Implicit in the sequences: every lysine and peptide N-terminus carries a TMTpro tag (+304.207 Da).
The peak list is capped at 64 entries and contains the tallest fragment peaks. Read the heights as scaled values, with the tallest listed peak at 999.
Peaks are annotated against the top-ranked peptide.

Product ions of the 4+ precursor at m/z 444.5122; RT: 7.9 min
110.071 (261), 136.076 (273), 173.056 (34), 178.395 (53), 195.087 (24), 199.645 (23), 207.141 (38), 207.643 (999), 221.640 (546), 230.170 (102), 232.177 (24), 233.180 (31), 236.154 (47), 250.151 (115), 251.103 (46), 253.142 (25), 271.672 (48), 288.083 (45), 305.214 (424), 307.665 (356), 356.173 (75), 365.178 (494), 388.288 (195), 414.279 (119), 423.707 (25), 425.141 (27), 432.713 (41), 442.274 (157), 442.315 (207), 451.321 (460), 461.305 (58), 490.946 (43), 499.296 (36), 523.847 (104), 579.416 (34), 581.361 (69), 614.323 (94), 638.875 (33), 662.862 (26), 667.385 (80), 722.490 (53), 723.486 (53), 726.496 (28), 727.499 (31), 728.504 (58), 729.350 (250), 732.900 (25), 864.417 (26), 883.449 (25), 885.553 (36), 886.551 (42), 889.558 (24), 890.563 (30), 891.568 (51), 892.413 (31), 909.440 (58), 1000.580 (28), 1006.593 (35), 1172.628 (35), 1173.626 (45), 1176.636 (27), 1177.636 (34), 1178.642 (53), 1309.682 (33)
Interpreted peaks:
451.321,y1 +K
442.315,y2++ +K
523.847,y3++ +Y
581.361,y4++ +D
638.875,y5++ +D
667.385,y6++ +G
442.274,b1 +H
221.640,b1++
499.296,b2 +G
250.151,b2++
614.323,b3 +D
307.665,b3++
729.350,b4 +D
365.178,b4++
892.413,b5 +Y
662.862,b6++ +K
356.173,b4-H2O++
414.279,a1
864.417,a5
173.056,internal-GD
288.083,internal-GDD
110.071,Imm-H
136.076,Imm-Y
305.214,cleaved tag
Putative IDs: {"HGDDYKK": 0.99}
Modified residues: only the fixed ones
Formula: C61[13C]21H130N14[15N]6O22
Theoretical neutral mass: 1774.0195 Da
Cleavages seen: 6 of 6
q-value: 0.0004
Precursor neutral mass: 1774.020 Da

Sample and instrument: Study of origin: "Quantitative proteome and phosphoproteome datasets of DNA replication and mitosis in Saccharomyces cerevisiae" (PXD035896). The sample was taken from Saccharomyces cerevisiae. The study profiles proteome and phosphoproteome changes during S-phase progression and mitotic arrest in budding yeast. Triplicate cultures were synchronized in G1 with alpha factor and released into fresh medium (harvested at 30 and 40 min, early and late S-phase) or into nocodazole (harvested at 90 min, mitotic arrest). Samples were multiplexed with TMT isobaric tags. Experimental condition: strain: W303; material: cells; genotype: wild type; medium: YEPD (yeast extract, peptone, glucose); method: TMT isobaric labelling. Digestion enzyme: trypsin. The technique used to fragment the peptides was HCD.